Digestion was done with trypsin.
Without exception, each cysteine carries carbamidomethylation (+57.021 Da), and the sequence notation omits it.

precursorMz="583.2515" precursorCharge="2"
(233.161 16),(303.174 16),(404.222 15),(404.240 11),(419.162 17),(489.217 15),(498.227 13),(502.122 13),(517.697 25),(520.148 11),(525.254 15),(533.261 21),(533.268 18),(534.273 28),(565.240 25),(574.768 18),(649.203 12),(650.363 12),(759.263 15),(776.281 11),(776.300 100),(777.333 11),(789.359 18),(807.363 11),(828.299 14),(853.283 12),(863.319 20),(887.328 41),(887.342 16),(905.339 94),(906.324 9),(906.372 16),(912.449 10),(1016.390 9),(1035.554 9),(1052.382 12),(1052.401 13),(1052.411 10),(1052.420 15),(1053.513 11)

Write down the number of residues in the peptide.
Its length is 8 residues.

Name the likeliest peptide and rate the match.
IFEY[Phospho]ETQR
Match probability: 99%
Also possible: none

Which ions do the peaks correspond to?
303.174 is y2, 404.222 is y3, 533.268 is y4, 776.300 is y5, 905.339 is y6, 1052.411 is y7, 863.319 is b6, 759.263 is y5-NH3, 887.328 is y6-H2O, 517.697 is y7-H2O^2, 233.161 is a2, 502.122 is int. EY[Phospho]E, 520.148 is int. FEY[Phospho]